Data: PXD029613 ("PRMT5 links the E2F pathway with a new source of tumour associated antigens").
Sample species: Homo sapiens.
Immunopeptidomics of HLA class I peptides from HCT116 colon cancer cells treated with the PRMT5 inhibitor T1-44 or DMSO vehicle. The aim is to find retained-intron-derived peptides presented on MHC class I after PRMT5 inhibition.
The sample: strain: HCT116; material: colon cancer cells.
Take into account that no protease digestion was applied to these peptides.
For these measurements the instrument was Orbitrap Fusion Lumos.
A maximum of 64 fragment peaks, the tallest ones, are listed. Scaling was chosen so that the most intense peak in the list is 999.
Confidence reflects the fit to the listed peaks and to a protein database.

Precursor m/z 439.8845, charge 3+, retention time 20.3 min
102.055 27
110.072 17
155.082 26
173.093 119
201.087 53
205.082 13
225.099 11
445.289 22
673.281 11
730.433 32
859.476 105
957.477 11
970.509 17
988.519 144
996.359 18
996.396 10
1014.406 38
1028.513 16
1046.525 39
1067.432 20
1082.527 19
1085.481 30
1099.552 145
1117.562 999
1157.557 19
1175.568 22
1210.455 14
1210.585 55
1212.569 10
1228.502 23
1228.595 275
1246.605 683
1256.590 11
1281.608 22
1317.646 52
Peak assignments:
445.29  y4
730.43  y6
859.48  y7
988.52  y8
1117.56  y9
1246.61  y10
201.09  b2
1157.56  b9
1228.60  b10
970.51  y8-H2O
1099.55  y9-H2O
1210.59  b10-H2O
173.09  a2
1317.65  p
102.06  imm E
Leading candidate: AEEEEREKRAA (confident, 99%)
Mods: none
Calculated mass: 1316.6321 Da
Error: -0.3 ppm
Source protein: Nuclear speckle splicing regulatory protein 1 (NSRP1, Q9H0G5)
Protein positions: 156-166
Residues the ladder does not order: R6-E7, K8-R9